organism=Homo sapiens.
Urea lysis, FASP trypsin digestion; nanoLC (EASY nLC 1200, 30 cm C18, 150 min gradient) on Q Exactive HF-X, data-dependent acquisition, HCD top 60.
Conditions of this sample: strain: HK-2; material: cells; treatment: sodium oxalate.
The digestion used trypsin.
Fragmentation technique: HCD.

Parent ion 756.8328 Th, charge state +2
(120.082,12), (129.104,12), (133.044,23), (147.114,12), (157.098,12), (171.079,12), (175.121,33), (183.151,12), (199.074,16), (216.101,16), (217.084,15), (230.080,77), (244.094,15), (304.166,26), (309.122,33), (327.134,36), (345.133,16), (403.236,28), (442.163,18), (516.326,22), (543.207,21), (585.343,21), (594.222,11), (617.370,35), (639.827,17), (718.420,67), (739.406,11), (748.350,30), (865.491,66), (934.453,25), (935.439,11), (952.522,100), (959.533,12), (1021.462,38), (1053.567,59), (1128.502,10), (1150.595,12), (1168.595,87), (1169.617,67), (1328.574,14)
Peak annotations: 175.121 y1+ +R | 403.236 y3+ +EV | 748.350 y7+ | 1021.462 y9+ +SW | 1328.574 y11+ +C(cam)F | 157.098 a2+ | 120.082 Imm-F | 133.044 Imm-C(cam)
Candidates, best first:
* SPC(cam)FSWGC(cam)AGEVR | 0.80
* another sequence or form | 0.20
Observed mass: 1511.651 Da